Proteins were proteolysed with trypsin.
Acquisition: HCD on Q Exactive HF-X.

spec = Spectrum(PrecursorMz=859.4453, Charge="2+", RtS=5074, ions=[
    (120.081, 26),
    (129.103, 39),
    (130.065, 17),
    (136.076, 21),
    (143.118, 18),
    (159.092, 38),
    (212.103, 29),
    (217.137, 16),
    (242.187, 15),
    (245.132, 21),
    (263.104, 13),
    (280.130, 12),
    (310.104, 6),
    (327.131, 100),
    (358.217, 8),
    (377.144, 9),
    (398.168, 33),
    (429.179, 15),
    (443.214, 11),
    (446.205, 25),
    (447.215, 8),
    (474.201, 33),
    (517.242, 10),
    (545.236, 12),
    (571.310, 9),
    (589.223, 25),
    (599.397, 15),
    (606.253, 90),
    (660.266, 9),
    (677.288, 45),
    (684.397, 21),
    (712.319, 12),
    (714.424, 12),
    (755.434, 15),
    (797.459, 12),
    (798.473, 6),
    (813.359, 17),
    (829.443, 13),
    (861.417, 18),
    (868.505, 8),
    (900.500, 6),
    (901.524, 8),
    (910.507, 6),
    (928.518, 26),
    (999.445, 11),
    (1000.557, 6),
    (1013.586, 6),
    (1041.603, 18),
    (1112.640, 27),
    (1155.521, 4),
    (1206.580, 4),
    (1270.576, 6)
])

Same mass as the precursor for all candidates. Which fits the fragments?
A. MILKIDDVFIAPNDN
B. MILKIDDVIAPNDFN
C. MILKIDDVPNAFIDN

(B)
How many b and y ions does each candidate match? 6 for A, 11 for B and 6 for C.

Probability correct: 0.99
Fragment matches: y2 = 280.130; y5 = 606.253; y6 = 677.288; b2 = 245.132; b3 = 358.217; b5 = 599.397; b6 = 714.424; b7 = 829.443; b8 = 928.518; b9 = 1041.603; b10 = 1112.640; y2-NH3 = 263.104; y3-H2O = 377.144; y5-NH3 = 589.223; y6-NH3 = 660.266; b8-H2O = 910.507; a2 = 217.137; int. PND = 327.131; int. APND = 398.168; int. IDDV = 443.214; int. PNDF = 474.201; immonium F = 120.081